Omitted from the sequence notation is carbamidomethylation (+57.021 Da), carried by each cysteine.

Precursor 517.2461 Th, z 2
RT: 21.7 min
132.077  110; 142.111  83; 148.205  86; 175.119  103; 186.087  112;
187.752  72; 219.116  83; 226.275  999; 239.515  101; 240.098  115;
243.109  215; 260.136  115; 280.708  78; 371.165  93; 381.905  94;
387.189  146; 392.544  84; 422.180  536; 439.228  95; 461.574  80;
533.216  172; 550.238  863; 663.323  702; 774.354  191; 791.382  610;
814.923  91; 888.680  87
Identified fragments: 175.119 y1 +R | 422.180 y3 +SC | 550.238 y4 +Q | 663.323 y5 +L | 791.382 y6 +Q | 243.109 b3 +GGQ | 371.165 b4 +Q | 533.216 y4-NH3 | 774.354 y6-NH3 | 387.189 y6-H2O++ | 186.087 int GQ
Candidate: GGQQLQSCR
Match confidence: firm
Mods: only the fixed ones; Calculated monoisotopic mass: 1032.4771 Da; Mass error: +0.6 ppm; Bond coverage: 5 of 8; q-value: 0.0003; From protein: Uncharacterized protein (CHLRE_09g405050v5, A0A2K3DCJ3); Position in protein: 129-137; Protein's organism: Chlamydomonas reinhardtii; Stretches of unproven order: G1-Q3, S7-C8

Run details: Organisms in this study: Synechocystis sp. PCC 6803 and Chlamydomonas reinhardtii. Digestion was done with trypsin. Method used for fragmentation: HCD.